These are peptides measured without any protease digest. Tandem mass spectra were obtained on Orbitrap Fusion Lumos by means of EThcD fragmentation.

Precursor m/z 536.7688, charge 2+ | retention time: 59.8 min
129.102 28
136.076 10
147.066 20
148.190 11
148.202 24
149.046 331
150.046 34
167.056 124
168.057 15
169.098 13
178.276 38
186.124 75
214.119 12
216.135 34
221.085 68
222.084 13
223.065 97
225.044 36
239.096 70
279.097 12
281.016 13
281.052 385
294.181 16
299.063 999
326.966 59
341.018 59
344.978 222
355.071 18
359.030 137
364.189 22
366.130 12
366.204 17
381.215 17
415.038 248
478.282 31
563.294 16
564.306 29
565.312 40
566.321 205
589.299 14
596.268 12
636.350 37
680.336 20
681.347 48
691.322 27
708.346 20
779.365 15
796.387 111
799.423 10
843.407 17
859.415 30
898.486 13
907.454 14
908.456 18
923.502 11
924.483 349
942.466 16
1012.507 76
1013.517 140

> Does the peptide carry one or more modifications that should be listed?
No, nothing to report.

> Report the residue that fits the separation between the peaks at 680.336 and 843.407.
For a gap of 163.071, the match is tyrosine (Y), with residue mass 163.063.

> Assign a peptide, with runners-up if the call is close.
NVYDSISKF
Est. probability: 99%

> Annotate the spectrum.
* 136.076 = immonium Y
* 186.124 = a2
* 214.119 = b2
* 294.181 = y2
* 364.189 = y3-NH3
* 366.204 = z3+H
* 381.215 = y3
* 478.282 = z4
* 564.306 = y5-NH3
* 565.312 = z5
* 566.321 = z5+H
* 596.268 = c5
* 680.336 = z6
* 681.347 = z6+H
* 708.346 = c6-H
* 779.365 = b7
* 796.387 = c7
* 843.407 = z7
* 859.415 = y7
* 907.454 = b8
* 924.483 = c8
* 942.466 = z8

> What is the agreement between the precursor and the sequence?
The deviation from the calculated m/z of 536.7691 is -0.6 ppm.

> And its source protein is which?
Plasma membrane calcium-transporting ATPase 3 (ATP2B3, Q16720), residues 844 to 852 (other genes whose proteins hold it: 3).

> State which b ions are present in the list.
b2, b7 and b8.

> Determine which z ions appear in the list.
z4, z5, z6, z7 and z8.